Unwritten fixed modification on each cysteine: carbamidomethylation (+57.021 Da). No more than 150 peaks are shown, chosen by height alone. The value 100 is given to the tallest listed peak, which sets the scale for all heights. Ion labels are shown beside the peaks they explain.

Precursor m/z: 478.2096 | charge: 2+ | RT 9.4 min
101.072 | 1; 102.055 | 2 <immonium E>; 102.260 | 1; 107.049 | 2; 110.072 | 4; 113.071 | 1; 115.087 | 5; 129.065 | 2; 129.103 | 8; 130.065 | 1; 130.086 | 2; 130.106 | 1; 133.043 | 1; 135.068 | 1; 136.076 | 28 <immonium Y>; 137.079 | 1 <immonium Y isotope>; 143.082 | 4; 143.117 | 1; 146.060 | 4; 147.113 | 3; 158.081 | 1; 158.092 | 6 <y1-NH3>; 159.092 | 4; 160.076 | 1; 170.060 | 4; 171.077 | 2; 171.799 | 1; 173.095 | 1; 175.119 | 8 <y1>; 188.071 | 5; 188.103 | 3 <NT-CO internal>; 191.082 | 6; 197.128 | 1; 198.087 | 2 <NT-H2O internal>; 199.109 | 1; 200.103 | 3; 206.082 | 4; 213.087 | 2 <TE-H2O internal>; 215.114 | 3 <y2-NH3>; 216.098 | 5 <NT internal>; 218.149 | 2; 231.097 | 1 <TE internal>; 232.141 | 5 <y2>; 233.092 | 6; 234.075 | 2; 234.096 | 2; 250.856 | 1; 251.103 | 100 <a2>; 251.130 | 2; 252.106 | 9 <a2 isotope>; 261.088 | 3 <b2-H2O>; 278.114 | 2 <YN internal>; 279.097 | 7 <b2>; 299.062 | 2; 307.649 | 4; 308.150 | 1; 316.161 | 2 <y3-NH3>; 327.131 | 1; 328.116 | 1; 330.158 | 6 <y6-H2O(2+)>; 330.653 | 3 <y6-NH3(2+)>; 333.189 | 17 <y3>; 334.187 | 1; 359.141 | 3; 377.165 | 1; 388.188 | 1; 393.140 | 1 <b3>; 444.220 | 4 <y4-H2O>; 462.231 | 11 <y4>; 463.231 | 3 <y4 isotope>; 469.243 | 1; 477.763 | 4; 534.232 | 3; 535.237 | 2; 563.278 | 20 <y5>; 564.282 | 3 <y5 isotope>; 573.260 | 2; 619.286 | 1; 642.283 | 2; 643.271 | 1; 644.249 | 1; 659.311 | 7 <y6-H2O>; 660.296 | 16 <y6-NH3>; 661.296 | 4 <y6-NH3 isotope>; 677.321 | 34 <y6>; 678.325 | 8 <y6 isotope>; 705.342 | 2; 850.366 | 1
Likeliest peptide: DYNTETGR
How sure: 0.99
Elemental formula: C38H58N12O17
Error: +0.4 ppm
Matched intensity: 72%
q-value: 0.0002
Protein match: Complement C1q subcomponent subunit C (c1qc, A0ABM3CI90)
Order taken from the database: D1-Y2

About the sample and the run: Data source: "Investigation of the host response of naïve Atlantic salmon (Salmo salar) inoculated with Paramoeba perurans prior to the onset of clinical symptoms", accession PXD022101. The sample was sourced from Salmo salar. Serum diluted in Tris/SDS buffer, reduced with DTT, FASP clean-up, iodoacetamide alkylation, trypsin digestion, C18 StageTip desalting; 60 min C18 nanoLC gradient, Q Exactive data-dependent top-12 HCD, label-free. Sample conditions: material: blood serum. Enzymatic digestion was performed using trypsin. MS2 spectra: HCD, acquired on Q Exactive.